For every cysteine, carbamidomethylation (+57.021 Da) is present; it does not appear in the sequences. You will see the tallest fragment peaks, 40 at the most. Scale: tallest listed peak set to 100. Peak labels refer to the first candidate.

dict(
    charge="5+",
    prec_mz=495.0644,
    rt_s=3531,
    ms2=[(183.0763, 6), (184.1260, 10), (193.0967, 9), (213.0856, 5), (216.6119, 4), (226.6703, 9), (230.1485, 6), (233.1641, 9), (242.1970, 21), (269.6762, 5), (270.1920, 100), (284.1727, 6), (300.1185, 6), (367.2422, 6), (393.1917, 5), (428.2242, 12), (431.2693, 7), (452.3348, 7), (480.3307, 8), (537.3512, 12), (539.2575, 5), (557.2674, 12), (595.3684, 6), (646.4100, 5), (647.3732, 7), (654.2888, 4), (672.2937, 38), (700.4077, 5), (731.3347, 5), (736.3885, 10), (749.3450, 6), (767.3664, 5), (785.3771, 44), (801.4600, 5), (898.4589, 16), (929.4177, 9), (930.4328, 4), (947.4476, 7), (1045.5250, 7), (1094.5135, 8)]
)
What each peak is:
y2 +HK: 284.1727
y4 +SG: 428.2242
y5 +E: 557.2674
y6 +D: 672.2937
y7 +I: 785.3771
y7^2+: 393.1917
y8 +I: 898.4589
y9 +F: 1045.5250
b2 +RL: 270.1920
b3 +P: 367.2422
b3^2+: 184.1260
b4 +I: 480.3307
b5 +G: 537.3512
b6 +Y: 700.4077
b7 +T: 801.4600
y5-H2O: 539.2575
y6-H2O: 654.2888
y7-H2O: 767.3664
a2: 242.1970
a4: 452.3348
int(PD): 213.0856
int(TK): 230.1485
int(PDS): 300.1185
Match: RLPIGYTKPDSPTFIIDESGHK - 99%
Modified residues: none; Molecular formula: C112H175N29O34; Error: -0.0 ppm; Explained intensity: 74%; Bond coverage: 13 of 21; Precursor neutral mass: 2470.286 Da

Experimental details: The material is from Streptococcus mutans serotype C. Sample details: material: cytoplasmic membrane; medium: Terleckyj defined medium; genotype: wild type. The peptides come from proteins digested with trypsin. MS instrument: Q Exactive HF.